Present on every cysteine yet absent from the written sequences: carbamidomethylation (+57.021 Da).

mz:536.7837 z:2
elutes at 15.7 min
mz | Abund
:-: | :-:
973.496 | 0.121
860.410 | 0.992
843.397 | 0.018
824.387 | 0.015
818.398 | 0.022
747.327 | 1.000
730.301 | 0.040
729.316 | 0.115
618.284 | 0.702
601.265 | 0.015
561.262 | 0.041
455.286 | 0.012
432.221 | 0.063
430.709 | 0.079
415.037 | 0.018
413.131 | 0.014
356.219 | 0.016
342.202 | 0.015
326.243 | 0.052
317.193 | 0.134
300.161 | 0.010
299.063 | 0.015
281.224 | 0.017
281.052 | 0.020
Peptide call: VLIEGEDAAR (firm, 99%)
PTMs: none
Elemental formula: C45H77N13O17
Share of listed intensity explained: 95%
Neutral mass: 1071.553 Da
Residues the ladder does not order: A8-R10
Marked peaks: 747.327 (y7); 860.410 (y8); 618.284 (y6); 317.193 (y3); 973.496 (y9); 729.316 (y7-H2O); 430.709 (y8^2+); 432.221 (y4); 326.243 (b3); 561.262 (y5); 730.301 (y7-NH3); 356.219 (internal-LIE); 455.286 (b4)

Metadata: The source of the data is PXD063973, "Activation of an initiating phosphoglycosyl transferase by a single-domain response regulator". The sample was obtained from Myxococcus xanthus DK 1622. Conditions of this sample: strain: DK1622 background; material: cells. The protease here was trypsin. Instrument = Orbitrap Exploris 480; fragmentation = HCD.